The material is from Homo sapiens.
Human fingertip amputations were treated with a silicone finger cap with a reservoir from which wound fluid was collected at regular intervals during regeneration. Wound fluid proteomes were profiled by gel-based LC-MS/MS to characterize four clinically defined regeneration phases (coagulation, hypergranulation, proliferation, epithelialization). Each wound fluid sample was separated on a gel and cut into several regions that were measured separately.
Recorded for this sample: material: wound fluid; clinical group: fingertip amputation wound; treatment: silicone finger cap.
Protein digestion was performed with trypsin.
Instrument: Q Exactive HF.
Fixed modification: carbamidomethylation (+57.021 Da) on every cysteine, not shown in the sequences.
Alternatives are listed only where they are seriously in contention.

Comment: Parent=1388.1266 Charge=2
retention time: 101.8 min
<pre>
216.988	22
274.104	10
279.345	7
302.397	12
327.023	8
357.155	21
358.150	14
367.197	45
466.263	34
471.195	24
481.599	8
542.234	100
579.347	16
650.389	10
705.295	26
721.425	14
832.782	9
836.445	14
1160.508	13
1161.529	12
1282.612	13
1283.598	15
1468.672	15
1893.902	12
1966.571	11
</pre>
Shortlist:
1. [+42.0106]-AGWNAYIDNLM[+15.9949]ADGTCQDAAIVGYK | confident
Matched intensity: 74%; Bonds covered: 12 of 24; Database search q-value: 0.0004; Precursor neutral mass: 2774.239 Da; Order not shown by the fragments: A1-W3, I7-M11, A12-D13, G14-Q17, G23-K25
Explained peaks: internal-DGT at 274.104; b3 at 357.155; internal-GWN at 358.150; y3 at 367.197; y4 at 466.263; b4 at 471.195; b5 at 542.234; y5 at 579.347; y6 at 650.389; b6 at 705.295; y7 at 721.425; y8 at 836.445; y12 at 1282.612; y14 at 1468.672